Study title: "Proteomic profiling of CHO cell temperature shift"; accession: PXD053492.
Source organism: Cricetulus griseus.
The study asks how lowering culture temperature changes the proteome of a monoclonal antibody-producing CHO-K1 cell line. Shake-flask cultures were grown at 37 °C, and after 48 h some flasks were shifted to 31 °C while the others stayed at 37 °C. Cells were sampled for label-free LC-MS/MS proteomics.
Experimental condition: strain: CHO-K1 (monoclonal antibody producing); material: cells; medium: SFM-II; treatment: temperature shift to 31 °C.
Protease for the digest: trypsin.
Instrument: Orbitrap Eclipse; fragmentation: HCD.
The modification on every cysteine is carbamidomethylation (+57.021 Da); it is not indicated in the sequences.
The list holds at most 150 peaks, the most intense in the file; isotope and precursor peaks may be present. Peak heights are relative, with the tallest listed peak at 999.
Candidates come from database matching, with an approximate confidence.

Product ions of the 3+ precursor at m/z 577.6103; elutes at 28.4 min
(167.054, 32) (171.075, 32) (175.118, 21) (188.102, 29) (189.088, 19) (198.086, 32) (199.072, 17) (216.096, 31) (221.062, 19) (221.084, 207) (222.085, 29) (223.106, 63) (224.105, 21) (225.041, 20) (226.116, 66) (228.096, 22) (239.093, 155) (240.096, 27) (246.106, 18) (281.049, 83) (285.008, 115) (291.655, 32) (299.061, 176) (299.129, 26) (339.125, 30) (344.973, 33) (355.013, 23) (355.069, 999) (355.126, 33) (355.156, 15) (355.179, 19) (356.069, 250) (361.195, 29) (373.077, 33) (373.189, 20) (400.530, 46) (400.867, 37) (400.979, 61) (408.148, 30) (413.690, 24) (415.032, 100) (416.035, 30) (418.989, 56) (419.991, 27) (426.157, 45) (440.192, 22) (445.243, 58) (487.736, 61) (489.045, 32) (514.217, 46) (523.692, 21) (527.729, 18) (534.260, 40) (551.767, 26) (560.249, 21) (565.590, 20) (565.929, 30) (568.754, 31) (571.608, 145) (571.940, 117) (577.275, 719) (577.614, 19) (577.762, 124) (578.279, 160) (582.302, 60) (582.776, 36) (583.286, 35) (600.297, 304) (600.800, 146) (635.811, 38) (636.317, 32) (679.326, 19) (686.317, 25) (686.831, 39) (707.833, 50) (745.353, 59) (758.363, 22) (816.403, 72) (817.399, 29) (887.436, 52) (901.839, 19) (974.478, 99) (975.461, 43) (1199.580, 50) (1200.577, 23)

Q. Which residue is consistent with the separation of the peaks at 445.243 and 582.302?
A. Spacing 137.059 -> histidine (H), residue mass 137.059.

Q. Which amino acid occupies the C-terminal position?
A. Arginine, written R.

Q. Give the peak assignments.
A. 175.118 -> y1 +R, 445.243 -> y4 +GVN, 582.302 -> y5 +H, 291.655 -> y5^2, 745.353 -> y6 +Y, 373.189 -> y6^2, 816.403 -> y7 +A, 887.436 -> y8 +A, 974.478 -> y9 +S, 487.736 -> y9^2, 551.767 -> y10^2 +Q, 1199.580 -> y11 +P, 600.297 -> y11^2, 635.811 -> y12^2 +A, 679.326 -> y13^2 +S, 707.833 -> y14^2 +G, 758.363 -> y15^2 +T, 216.096 -> b2 +QS, 198.086 -> b2-18, 199.072 -> b2-17, 299.129 -> b3-18, 514.217 -> b6-18, 188.102 -> a2, 571.608 -> prec-18^3, 228.096 -> internal STG-18, 246.106 -> internal STG, 571.940 -> prec-18^3 iso1, 600.800 -> y11^2 iso1, 636.317 -> y12^2 iso1, 817.399 -> y7 iso1, 1200.577 -> y11 iso1

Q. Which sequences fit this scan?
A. QSTGSAPQSAAYHGVNR
Confidence: very strong, 99%
Not ruled out: none found

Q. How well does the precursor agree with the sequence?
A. The computed m/z is 577.6117; the error is therefore -2.4 ppm.

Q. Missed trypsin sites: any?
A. No missed cleavages.

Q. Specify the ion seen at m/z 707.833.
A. Peak at m/z 707.833, assigned y14^2: the last 14 residues (GSAPQSAAYHGVNR), charge 2+.

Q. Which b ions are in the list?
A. b2.